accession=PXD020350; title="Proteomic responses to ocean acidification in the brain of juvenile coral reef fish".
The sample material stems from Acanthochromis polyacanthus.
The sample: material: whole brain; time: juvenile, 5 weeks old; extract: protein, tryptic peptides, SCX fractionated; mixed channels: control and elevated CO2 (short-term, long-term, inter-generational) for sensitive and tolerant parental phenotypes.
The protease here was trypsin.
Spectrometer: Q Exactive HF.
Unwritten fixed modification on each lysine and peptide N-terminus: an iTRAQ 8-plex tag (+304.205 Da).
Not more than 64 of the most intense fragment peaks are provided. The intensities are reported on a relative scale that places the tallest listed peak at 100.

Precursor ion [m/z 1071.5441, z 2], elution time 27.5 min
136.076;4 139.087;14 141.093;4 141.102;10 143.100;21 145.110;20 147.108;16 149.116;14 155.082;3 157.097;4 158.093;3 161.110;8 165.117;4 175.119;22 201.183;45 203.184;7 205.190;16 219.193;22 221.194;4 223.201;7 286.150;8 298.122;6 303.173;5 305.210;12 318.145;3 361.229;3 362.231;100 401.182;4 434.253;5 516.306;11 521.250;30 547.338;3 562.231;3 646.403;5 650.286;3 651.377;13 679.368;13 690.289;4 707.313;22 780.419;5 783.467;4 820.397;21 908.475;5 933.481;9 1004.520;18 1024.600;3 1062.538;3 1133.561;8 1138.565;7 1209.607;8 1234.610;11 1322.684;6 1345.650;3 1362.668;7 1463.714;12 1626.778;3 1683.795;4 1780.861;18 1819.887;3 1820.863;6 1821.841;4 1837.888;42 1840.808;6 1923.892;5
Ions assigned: immonium Y = 136.076; internal PG = 155.082; y1-NH3 = 158.093; y1 = 175.119; y2-NH3 = 286.150; y2 = 303.173; tag ion = 305.210; internal PGY = 318.145; b1 = 362.231; b3 = 516.306; y4 = 521.250; y5 = 650.286; a4 = 651.377; b4 = 679.368; y6-NH3 = 690.289; y6 = 707.313; b5 = 780.419; y7 = 820.397; b6 = 908.475; y8 = 933.481; y9 = 1004.520; prec-H2O++ = 1062.538; y10 = 1133.561; b8 = 1138.565; b9 = 1209.607; y11 = 1234.610; b10 = 1322.684; y12-NH3 = 1345.650; y12 = 1362.668; y13 = 1463.714; y14 = 1626.778; y15 = 1683.795; y16 = 1780.861
Top hit: GPGYTQTEAILGESMQR (99%)
PTMs: only the fixed ones; Chemical formula: C84[13C]7H148N25[15N]O31S; Calculated mass: 2141.0730 Da; Intensity explained: 56%; Bond coverage: 15 of 16; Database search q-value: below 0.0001; Measured neutral mass: 2141.074 Da; Residues whose order the peaks leave open: S14-M15